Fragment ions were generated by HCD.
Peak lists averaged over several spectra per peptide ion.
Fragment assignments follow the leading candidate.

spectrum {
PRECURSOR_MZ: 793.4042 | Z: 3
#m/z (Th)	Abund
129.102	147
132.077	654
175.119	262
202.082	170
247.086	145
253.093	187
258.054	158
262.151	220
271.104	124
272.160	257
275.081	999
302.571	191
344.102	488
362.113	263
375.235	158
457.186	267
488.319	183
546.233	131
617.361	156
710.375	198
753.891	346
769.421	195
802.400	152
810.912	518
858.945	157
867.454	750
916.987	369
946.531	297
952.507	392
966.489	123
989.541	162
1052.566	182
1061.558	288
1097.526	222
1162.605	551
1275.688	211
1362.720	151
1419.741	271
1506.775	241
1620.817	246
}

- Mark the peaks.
  175.119 y1; 262.151 y2; 375.235 y3; 488.319 y4; 617.361 y5; 946.531 y8; 1061.558 y9; 1162.605 y10; 1275.688 y11; 1362.720 y12; 1419.741 y13; 710.375 y13 2+; 1506.775 y14; 753.891 y14 2+; 1620.817 y15; 810.912 y15 2+; 867.454 y16 2+; 916.987 y17 2+; 952.507 y18 2+; 1052.566 y20 2+; 275.081 b2; 362.113 b3; 546.233 b5; 802.400 y15-NH3 2+; 858.945 y16-NH3 2+; 258.054 b2-NH3; 344.102 b3-H2O; 457.186 b4-H2O; 247.086 a2; 202.082 int(NS); 272.160 int(SLA)

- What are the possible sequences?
  NC(+57.02)SLAVLNSGSLTDNSKELLSR (prob. 99%)

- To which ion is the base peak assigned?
  Peak at m/z 275.081, assigned b2: the first 2 residues (NC), charge 1+.

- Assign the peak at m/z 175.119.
  m/z 175.119 = y1; the last residue (R), charge 1+.

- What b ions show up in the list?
  b2, b3 and b5.